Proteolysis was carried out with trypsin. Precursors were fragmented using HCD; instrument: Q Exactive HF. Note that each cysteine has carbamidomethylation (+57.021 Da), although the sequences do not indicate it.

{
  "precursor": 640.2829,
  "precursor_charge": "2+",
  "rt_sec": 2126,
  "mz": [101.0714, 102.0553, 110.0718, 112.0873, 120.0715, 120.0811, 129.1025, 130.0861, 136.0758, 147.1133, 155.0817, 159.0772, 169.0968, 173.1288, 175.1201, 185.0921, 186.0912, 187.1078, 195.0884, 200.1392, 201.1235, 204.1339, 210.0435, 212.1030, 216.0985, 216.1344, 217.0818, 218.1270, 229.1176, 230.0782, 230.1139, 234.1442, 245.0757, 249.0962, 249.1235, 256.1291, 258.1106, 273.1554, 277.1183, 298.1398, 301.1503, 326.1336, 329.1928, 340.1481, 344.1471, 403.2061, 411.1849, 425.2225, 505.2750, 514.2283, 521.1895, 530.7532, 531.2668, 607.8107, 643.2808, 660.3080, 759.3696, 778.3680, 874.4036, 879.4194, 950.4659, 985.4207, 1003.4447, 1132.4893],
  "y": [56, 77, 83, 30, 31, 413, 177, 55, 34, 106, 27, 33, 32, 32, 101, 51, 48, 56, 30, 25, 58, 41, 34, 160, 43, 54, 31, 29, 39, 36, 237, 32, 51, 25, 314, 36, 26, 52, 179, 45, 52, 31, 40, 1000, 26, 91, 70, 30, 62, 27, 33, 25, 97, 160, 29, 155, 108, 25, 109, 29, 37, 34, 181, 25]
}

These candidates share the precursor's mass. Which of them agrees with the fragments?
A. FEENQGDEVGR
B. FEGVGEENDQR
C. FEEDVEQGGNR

Candidate C: FEEDVEQGGNR. b and y ion matches: 5 for A, 4 for B and 10 for C.

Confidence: high, 99%
Ion assignments: F immonium (120.0811) | a2 (249.1235) | y9 (1003.4447) | b2 (277.1183) | y6 (660.3080) | y8 (874.4036) | y7 (759.3696) | y1 (175.1201) | y5 (531.2668) | y4 (403.2061) | E immonium (102.0553) | Q immonium (101.0714) | b4 (521.1895) | int EDV-H2O (326.1336) | R-NH3 immonium (112.0873) | y6-NH3 (643.2808) | int EDV (344.1471) | y10 (1132.4893)